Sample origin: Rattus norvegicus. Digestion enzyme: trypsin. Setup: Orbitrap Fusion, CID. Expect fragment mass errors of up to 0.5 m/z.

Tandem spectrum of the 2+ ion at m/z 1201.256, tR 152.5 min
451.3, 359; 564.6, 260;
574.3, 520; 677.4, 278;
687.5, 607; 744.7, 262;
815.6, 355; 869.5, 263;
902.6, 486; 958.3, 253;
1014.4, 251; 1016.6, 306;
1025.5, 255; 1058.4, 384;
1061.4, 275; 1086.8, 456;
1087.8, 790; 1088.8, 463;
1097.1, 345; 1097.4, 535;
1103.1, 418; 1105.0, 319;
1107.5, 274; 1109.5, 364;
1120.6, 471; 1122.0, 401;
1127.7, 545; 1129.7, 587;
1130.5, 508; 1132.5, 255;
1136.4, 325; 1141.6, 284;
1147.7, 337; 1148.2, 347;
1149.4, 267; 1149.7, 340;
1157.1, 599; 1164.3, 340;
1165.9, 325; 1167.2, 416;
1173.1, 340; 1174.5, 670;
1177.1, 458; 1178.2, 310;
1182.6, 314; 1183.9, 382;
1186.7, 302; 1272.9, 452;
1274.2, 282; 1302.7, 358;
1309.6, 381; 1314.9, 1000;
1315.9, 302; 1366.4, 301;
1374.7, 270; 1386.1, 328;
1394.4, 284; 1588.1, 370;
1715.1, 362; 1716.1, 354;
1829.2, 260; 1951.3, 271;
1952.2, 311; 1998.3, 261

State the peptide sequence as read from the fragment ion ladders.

For precursor m/z 1201.256 and charge 2+: neutral mass 2400.497 Da.

Beginning at water plus a proton (19.018), read the y ions from the C-terminus:
y1 451.3: +432.3 = K(+304.21)
y2 564.6: +113.3 = L/I
y3 677.4: +112.8 = L/I
y? 1087.8: +410.4 = a gap, not read here
y? 1272.9: +185.1 = a gap consistent with A + N, or G + Q
y? 1386.1: +113.2 = L/I
y? 1715.1: +329.0 = a gap, not read here
y? 1998.3: +283.2 = a gap consistent with P + W
What remains between the final y ion and the whole peptide (MH+)? 403.2 = V with the terminal +304.21

The b ladder begins at 1.007 (a proton) and is read from the N-terminus:
b? 574.3: +573.3 = a gap consistent with L/I + R, after taking off the terminal +304.21
b? 687.5: +113.2 = L/I
b? 744.7: +57.2 = G
b? 815.6: +70.9 = A
b? 902.6: +87.0 = S
b? 1016.6: +114.0 = possibly N, or G + G
b? 1129.7: +113.1 = L/I
b? 1186.7: +57.0 = G
b? 1314.9: +128.2 = Q
b? 1951.3: +636.4 = a gap, not read here
The last b ion falls 432.2 short of MH+ minus water, which corresponds to K(+304.21)

Across the two ladders, b 574.3 to the complement of y 1998.3: 170.1 = a gap consistent with A + V, or G + L/I

From these steps alone: (+304.21)-V[170.1 Da]LGAS[114.0 Da]LGQ[410.4 Da]LLK(+304.21). L is written for L/I.

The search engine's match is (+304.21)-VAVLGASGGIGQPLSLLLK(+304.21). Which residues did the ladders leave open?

Gap 170.1 -> AV (170.106)
Gap 114.0 -> GG (114.043)
Gap 410.4 -> PLSL (410.253)
Calculated mass 2400.493 Da; observed 2400.497 Da.

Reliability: 0.99
Fragment annotation: y1 451.3, y2 564.6, b3 574.3, y3 677.4, b4 687.5, b5 744.7, b6 815.6, b7 902.6, b9 1016.6, y7 1087.8, y7 M+1 1088.8, b10 1129.7, b10 M+1 1130.5, b11 1186.7, y9 1272.9, b12 1314.9, b12 M+1 1315.9, y10 1386.1, y15 1715.1, y15 M+1 1716.1, b18 1951.3, b18 M+1 1952.2, y18 1998.3